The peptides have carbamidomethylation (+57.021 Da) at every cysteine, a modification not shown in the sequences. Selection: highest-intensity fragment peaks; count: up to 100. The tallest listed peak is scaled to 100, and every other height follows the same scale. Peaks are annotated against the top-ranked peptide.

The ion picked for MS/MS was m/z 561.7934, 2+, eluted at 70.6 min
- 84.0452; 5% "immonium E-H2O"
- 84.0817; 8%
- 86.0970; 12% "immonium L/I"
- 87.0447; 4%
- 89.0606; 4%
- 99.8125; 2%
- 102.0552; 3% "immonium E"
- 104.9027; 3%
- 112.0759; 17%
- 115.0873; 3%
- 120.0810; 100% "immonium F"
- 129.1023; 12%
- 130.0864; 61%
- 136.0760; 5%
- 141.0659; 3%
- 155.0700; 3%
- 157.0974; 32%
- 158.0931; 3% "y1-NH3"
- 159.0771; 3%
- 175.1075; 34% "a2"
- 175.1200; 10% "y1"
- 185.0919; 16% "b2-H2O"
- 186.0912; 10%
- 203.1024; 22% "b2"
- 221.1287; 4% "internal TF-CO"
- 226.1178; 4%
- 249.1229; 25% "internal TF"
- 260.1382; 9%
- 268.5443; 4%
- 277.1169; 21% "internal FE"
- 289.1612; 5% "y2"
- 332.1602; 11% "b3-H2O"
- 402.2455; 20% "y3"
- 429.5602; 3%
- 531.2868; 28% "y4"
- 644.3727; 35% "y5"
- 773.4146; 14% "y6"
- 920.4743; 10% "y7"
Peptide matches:
  TTFEIEINR, probability 0.99
Modified residues: none
Elemental formula: C49H79N13O17
Monoisotopic mass: 1121.5717 Da
Precursor mass error: +0.5 ppm
Intensity explained: 67%
Cleavages seen: 7 of 8

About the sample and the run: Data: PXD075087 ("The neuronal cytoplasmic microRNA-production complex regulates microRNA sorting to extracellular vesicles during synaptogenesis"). Sample: Rattus norvegicus. Recorded for this sample: material: primary embryonic neurons; time: 7 days in vitro; treatment: TRBP antibody immunoprecipitation. Enzyme: trypsin. Run on Q Exactive Plus.